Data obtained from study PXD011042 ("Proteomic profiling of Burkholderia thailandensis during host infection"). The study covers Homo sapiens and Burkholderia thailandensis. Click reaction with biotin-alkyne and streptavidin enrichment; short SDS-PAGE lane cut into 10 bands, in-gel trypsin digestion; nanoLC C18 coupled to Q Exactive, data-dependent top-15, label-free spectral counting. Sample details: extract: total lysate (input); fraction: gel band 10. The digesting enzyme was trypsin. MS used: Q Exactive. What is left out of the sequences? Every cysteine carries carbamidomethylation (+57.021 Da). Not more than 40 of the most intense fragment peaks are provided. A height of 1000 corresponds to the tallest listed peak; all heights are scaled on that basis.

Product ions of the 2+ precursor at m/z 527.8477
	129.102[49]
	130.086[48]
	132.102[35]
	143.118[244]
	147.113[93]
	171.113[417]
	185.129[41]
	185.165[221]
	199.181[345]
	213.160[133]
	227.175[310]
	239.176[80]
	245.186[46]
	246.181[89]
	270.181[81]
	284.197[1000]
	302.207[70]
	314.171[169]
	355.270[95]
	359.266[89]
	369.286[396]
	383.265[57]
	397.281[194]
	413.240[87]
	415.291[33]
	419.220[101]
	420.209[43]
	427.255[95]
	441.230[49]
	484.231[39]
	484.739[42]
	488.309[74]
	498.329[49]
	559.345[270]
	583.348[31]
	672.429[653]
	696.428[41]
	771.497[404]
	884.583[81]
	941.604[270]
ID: LGLVLAELVK (99%)
Modified residues: none | Calculated monoisotopic mass: 1053.6798 Da | Intensity explained: 75% | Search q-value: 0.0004 | Organism: Burkholderia thailandensis | Order not fixed by the main ion series: none
Peak assignments: [(147.11, "y1"), (246.18, "y2"), (359.27, "y3"), (488.31, "y4"), (559.35, "y5"), (672.43, "y6"), (771.50, "y7"), (884.58, "y8"), (941.60, "y9"), (171.11, "b2"), (284.20, "b3"), (383.27, "b4"), (696.43, "b7"), (129.10, "y1-H2O"), (130.09, "y1-NH3"), (143.12, "a2"), (355.27, "a4"), (185.13, "internal LA"), (185.17, "internal LV-CO"), (213.16, "internal LV"), (270.18, "internal GLV"), (314.17, "internal LAE"), (397.28, "internal LVLA"), (413.24, "internal VLAE"), (427.26, "internal LAEL")]